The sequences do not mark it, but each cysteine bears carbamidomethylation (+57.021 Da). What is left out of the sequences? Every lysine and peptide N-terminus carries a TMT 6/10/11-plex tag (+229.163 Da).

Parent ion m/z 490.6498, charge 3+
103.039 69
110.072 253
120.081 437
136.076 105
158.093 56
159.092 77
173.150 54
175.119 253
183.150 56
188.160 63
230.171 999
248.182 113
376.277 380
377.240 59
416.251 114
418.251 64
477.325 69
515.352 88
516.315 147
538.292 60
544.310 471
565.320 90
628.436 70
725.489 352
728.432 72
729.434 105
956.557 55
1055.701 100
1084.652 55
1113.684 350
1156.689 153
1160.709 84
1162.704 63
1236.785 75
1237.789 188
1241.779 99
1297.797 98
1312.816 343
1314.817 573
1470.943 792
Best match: WQLAPLRK (0.98)
Calculated mass: 1468.9284 Da
Error: -0.6 ppm
Matched intensity: 36%
Bond coverage: 4 of 7
From protein: PHD finger protein 3 (PHF3, Q92576)
Organism: Homo sapiens
Residues the ladder does not order: L3-A4, P5-R7
Peak assignments: imm(W) at 159.092, tag ion at 230.171, y1 at 376.277, b1 at 416.251, y2-NH3 at 515.352, a2 at 516.315, b2 at 544.310, y3-NH3 at 628.436, y4-NH3 at 725.489, b4 at 728.432

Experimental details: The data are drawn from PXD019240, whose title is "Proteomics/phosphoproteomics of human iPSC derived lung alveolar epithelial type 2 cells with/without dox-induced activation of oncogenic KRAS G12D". Taxonomy: Homo sapiens. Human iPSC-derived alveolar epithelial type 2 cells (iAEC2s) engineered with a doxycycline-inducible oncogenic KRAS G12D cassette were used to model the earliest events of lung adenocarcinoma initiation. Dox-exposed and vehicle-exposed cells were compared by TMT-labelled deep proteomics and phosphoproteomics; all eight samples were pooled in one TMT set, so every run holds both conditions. Sample conditions: strain: iPSC line with NKX2-1 GFP and SFTPC tdTomato reporters; material: iPSC-derived alveolar epithelial type 2 cells; genotype: doxycycline-inducible KRAS G12D in AAVS1; extract: whole proteome; tmt mix: doxycycline vs vehicle. Proteolysis was carried out with trypsin. The mass spectrometer used for acquisition was Q Exactive HF-X. Fragments with a clear isotope pattern were recalculated as singly charged ions.